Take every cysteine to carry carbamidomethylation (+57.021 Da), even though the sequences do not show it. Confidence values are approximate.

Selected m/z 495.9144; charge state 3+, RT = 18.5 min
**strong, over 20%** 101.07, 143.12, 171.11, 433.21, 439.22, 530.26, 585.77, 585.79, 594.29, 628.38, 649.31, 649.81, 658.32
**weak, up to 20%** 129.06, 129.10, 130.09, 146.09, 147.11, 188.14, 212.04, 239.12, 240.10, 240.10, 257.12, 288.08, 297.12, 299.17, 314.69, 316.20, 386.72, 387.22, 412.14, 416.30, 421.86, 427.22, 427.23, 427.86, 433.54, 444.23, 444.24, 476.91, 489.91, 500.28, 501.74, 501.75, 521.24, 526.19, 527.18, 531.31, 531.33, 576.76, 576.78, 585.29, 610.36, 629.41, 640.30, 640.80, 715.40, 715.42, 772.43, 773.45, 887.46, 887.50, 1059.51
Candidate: GLQQGDDGSPDRLK
Certainty: secure, 99%
Molecular formula: C60H100N20O24 | Theoretical neutral mass: 1484.7219 Da | Precursor error: -0.4 ppm | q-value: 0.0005 | Neutral mass: 1484.721 Da | Order not fixed by the main ion series: R12-L13
Fragment assignments: imm. Q (101.07), y1-H2O (129.10), y1-NH3 (130.09), a2 (143.12), y1 (147.11), b2 (171.11), int QQ (257.12), int GDD (288.08), b3 (299.17), y5++ (314.69), y7++ (386.72), y7++ M+1 (387.22), y3 (416.30), b4 (427.23), y12+++ (439.22), y8++ (444.24), y13+++ (476.91), prec-H2O+++ (489.91), y9++ (501.75), y10++ (530.26), y4 (531.33), y11-H2O++ (585.29), y11-NH3++ (585.77), y11++ (594.29), y5-H2O (610.36), y5 (628.38), y12-H2O++ (649.31), y12-NH3++ (649.81), y12++ (658.32), y6 (715.40), y7 (772.43), y8 (887.46), y10 (1059.51)

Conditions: The sample was taken from Vitis vinifera. Sample conditions: material: leaf apoplastic fluid; extract: apoplastic proteins, methanol/ammonium acetate precipitated, in-gel trypsin digest. Enzyme used for proteolysis: trypsin. Instrument | TripleTOF 6600.